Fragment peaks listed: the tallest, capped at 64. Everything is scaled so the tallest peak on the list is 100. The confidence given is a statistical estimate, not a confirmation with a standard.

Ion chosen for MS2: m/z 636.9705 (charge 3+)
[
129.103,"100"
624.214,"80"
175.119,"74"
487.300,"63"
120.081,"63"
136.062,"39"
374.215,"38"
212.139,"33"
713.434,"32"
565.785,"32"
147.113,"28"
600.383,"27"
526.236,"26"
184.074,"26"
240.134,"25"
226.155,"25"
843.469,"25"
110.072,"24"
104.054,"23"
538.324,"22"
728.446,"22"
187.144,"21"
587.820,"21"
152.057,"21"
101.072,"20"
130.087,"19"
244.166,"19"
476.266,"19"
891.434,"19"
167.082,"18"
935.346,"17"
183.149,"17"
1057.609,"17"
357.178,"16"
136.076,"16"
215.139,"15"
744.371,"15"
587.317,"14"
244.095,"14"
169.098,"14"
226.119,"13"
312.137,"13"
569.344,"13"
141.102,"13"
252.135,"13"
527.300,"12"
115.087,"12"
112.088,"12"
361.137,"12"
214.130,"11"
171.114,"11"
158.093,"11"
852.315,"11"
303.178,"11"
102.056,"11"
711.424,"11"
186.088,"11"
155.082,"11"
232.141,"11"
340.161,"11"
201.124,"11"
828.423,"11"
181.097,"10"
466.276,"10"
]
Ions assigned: b5 (624.214); y1 (175.119); y4 (487.300); y3 (374.215); y5 (600.383); b5-98 (526.236); y7 (843.469); immonium M (104.054); y6 (728.446); immonium Q (101.072); b8-18 (935.346); y9 (1057.609); int LDQ (357.178); immonium R-17 (112.088); b6^2 (361.137); b2 (214.130); y1-17 (158.093); b7 (852.315); y2 (303.178); immonium E (102.056)
Top candidate: RGS[+79.9663]ENPMTLDQIIAQR (high)
Modified residues: phosphorylation on S3; Formula: C75H130N25O29PS; Theoretical neutral mass: 1907.8925 Da; Precursor error: -1.5 ppm; Measured neutral mass: 1907.890 Da

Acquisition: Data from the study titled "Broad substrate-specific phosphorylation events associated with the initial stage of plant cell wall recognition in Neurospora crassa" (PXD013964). Organism: Neurospora crassa. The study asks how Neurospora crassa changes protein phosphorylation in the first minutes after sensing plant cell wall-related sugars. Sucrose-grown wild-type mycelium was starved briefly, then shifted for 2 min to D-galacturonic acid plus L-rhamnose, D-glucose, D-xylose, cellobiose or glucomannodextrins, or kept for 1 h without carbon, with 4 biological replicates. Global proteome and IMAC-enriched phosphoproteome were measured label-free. Sample conditions: strain: FGSC 2489; genotype: wild type; medium: Vogel's salts, pre-grown on 2% sucrose; treatment: D-xylose; dose: 2 mM; time: 2 minute; extract: IMAC phosphopeptide enrichment. Note that the instrument was Q Exactive.